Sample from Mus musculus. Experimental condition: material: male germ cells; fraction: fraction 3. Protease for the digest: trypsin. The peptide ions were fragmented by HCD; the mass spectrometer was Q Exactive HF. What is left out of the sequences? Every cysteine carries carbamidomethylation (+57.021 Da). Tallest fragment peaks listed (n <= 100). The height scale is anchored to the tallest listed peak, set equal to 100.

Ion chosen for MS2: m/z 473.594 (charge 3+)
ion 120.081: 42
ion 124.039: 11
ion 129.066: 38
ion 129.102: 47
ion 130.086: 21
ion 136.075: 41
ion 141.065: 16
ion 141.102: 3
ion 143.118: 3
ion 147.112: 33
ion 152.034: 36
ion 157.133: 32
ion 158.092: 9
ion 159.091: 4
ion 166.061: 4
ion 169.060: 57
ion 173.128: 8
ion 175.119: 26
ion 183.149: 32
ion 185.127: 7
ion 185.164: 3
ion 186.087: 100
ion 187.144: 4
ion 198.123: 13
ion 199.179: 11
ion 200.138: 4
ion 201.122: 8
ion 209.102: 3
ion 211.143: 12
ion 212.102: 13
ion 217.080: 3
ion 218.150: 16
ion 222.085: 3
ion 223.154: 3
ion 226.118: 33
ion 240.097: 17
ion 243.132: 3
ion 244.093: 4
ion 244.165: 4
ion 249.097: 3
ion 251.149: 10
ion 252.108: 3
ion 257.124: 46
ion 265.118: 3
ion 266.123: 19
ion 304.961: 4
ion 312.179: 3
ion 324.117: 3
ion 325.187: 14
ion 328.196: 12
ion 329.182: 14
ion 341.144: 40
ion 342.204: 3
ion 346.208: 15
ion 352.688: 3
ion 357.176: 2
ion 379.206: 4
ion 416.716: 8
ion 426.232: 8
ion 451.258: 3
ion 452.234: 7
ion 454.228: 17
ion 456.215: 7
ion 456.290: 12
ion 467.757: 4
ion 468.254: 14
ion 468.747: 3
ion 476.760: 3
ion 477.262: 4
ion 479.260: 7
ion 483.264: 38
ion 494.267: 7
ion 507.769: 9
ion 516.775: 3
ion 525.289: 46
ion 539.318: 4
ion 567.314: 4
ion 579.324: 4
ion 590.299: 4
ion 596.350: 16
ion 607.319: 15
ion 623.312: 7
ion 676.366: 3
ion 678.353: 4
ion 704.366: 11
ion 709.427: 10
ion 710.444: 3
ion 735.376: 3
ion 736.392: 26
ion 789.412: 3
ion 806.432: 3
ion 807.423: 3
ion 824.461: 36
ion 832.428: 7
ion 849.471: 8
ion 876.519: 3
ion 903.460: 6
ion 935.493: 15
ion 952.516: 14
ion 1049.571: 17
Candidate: GQALPQDLLHQAK
Confidence: very high, 99%
Runners-up: nothing close
Formula: C62H103N19O19
Theoretical neutral mass: 1417.7678 Da
Protein match: Multifunctional protein CAD (Cad, B2RQC6)
Location: 855-867
Organism: Mus musculus
Precursor neutral mass: 1417.760 Da
Order taken from the database: G1-Q2
Fragment matches: 147.112 y1+, 218.150 y2+, 346.208 y3+, 483.264 y4+, 596.350 y5+, 709.427 y6+, 824.461 y7+, 952.516 y8+, 476.760 y8++, 1049.571 y9+, 525.289 y9++, 186.087 b2+, 257.124 b3+, 129.102 y1-H2O+, 130.086 y1-NH3+, 200.138 y2-H2O+, 201.122 y2-NH3+, 328.196 y3-H2O+, 329.182 y3-NH3+, 579.324 y5-NH3+, 935.493 y8-NH3+, 467.757 y8-H2O++, 468.254 y8-NH3++, 516.775 y9-NH3++, 169.060 b2-NH3+, 240.097 b3-NH3+, 158.092 a2+, 157.133 int AL-CO, 183.149 int LP-CO, 185.127 int AL, 198.123 int PQ-CO, 211.143 int LP, 223.154 int LH-CO, 226.118 int PQ, 244.093 int QD, 251.149 int LH, 266.123 int HQ, 341.144 int PQD, 342.204 int DLL, 357.176 int QDL, 379.206 int LHQ, 454.228 int LPQD, 479.260 int DLLH, 567.314 int PQDLL, 704.366 int PQDLLH, 477.262 y8++ 13C